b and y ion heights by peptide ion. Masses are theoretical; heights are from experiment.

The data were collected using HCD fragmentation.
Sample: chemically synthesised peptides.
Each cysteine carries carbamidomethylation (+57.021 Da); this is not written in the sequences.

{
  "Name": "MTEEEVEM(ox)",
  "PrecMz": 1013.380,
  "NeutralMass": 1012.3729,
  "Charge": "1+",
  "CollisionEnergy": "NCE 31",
  "mz": [166.053, 233.095, 295.096, 362.138, 394.164, 491.181, 523.207, 620.223, 652.249, 719.292, 848.334],
  "I": [75, 34, 73, 39, 45, 79, 10, 100, 4, 22, 5],
  "label": ["y1", "b2", "y2", "b3", "y3", "b4", "y4", "b5", "y5", "b6", "b7"]
}

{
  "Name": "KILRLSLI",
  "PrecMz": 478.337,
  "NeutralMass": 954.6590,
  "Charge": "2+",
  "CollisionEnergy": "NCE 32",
  "mz": [132.102, 242.186, 245.186, 356.247, 412.789, 511.371, 601.403, 624.456, 711.488, 714.487, 824.572, 827.571],
  "I": [29, 4, 9, 8, 10, 4, 15, 3, 16, 100, 19, 82],
  "label": ["y1", "b2", "y2", "b6++", "b7++", "b4", "y5", "b5", "b6", "y6", "b7", "y7"]
}

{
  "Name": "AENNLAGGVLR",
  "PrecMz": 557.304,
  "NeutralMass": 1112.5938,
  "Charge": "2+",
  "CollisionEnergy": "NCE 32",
  "mz": [175.119, 201.087, 288.203, 315.130, 387.271, 429.173, 444.293, 501.314, 542.257, 572.352, 685.436, 799.478, 913.521],
  "I": [7, 16, 4, 5, 2, 7, 6, 51, 9, 100, 26, 17, 23],
  "label": ["y1", "b2", "y2", "b3", "y3", "b4", "y4", "y5", "b5", "y6", "y7", "y8", "y9"]
}

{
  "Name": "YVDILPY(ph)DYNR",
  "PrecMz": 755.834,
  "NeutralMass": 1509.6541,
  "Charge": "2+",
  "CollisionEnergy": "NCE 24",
  "mz": [175.119, 263.139, 378.166, 454.171, 491.250, 510.713, 604.334, 810.282, 907.335, 1020.419, 1133.503, 1248.530],
  "I": [1, 7, 18, 6, 25, 3, 18, 2, 100, 22, 2, 12],
  "label": ["y1", "b2", "b3", "y6++", "b4", "y7++", "b5", "y5", "y6", "y7", "y8", "y9"]
}

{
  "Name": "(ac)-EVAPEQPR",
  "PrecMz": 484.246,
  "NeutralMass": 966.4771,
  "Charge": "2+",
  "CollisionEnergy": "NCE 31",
  "mz": [175.119, 271.129, 272.172, 313.666, 342.166, 349.185, 400.230, 529.273, 626.326, 697.363, 796.431],
  "I": [16, 49, 9, 54, 6, 7, 7, 8, 100, 21, 7],
  "label": ["y1", "b2", "y2", "y5++", "b3", "y6++", "y3", "y4", "y5", "y6", "y7"]
}

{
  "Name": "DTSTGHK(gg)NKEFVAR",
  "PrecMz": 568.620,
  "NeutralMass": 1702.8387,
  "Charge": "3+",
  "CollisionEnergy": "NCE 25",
  "mz": [175.119, 217.082, 246.156, 345.224, 432.240, 492.293, 542.263, 553.309, 599.242, 606.784, 621.336, 621.839, 650.349, 700.873, 729.852, 744.389],
  "I": [3, 19, 2, 3, 6, 12, 12, 10, 4, 15, 11, 23, 38, 33, 3, 100],
  "label": ["y1", "b2", "y2", "y3", "y7++", "y4", "b9++", "y8++", "b6", "b10++", "y5", "y9++", "y10++", "y11++", "b12++", "y12++"]
}

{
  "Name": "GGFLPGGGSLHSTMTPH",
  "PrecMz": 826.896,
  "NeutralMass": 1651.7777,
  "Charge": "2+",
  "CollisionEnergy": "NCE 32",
  "mz": [156.077, 253.130, 262.119, 354.177, 375.203, 472.255, 485.218, 562.761, 586.265, 591.272, 639.798, 673.297, 696.340, 730.352, 810.356, 923.440, 980.495, 1010.472, 1067.494, 1124.515, 1181.537, 1278.590, 1299.615, 1400.663],
  "I": [28, 68, 100, 7, 7, 2, 2, 4, 4, 6, 61, 11, 6, 1, 13, 3, 3, 4, 3, 6, 8, 52, 1, 3],
  "label": ["y1", "y2", "b3", "y3", "b4", "b5", "y4", "y11++", "y5", "y12++", "y13++", "y6", "y14++", "b9", "y7", "y8", "b11", "y9", "y10", "y11", "y12", "y13", "b14", "b15"]
}

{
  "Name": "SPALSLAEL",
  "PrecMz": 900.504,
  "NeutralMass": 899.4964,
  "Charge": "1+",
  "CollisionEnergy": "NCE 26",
  "mz": [185.092, 256.129, 261.145, 332.182, 369.213, 445.266, 456.245, 532.298, 569.329, 640.366, 645.382, 716.419, 769.409, 813.472],
  "I": [4, 34, 5, 6, 58, 4, 51, 15, 58, 100, 11, 2, 100, 4],
  "label": ["b2", "b3", "y2", "y3", "b4", "y4", "b5", "y5", "b6", "b7", "y6", "y7", "b8", "y8"]
}

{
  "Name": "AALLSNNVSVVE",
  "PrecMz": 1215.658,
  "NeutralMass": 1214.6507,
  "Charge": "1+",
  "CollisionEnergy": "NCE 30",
  "mz": [143.081, 247.129, 256.166, 369.250, 456.282, 570.325, 684.367, 783.436, 870.468, 969.536],
  "I": [5, 8, 94, 45, 35, 16, 71, 100, 15, 10],
  "label": ["b2", "y2", "b3", "b4", "b5", "b6", "b7", "b8", "b9", "b10"]
}

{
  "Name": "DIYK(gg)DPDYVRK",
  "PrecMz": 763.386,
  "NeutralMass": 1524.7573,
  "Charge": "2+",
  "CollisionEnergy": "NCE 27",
  "mz": [147.113, 229.118, 303.214, 392.182, 402.282, 565.346, 567.799, 634.320, 649.330, 690.333, 705.872, 749.346, 777.425, 892.452, 1134.590, 1297.654],
  "I": [4, 11, 7, 4, 4, 16, 14, 8, 67, 4, 12, 27, 100, 51, 21, 12],
  "label": ["y1", "b2", "y2", "b3", "y3", "y4", "y8++", "b4", "y9++", "b10++", "y10++", "b5", "y6", "y7", "y8", "y9"]
}

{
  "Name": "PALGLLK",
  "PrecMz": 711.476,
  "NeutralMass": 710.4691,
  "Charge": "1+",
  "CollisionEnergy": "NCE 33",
  "mz": [147.113, 169.097, 260.197, 282.181, 339.203, 373.281, 430.302, 452.287, 543.386, 565.371, 614.424],
  "I": [13, 25, 17, 25, 84, 12, 40, 100, 37, 40, 13],
  "label": ["y1", "b2", "y2", "b3", "b4", "y3", "y4", "b5", "y5", "b6", "y6"]
}

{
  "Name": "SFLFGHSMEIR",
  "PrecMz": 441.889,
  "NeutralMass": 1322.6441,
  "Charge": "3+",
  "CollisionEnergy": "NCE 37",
  "mz": [175.119, 235.108, 288.203, 386.692, 415.203, 417.246, 488.737, 548.286, 635.318, 772.377, 829.398, 976.467],
  "I": [42, 21, 35, 30, 13, 7, 8, 27, 100, 12, 43, 11],
  "label": ["y1", "b2", "y2", "y6++", "y7++", "y3", "y8++", "y4", "y5", "y6", "y7", "y8"]
}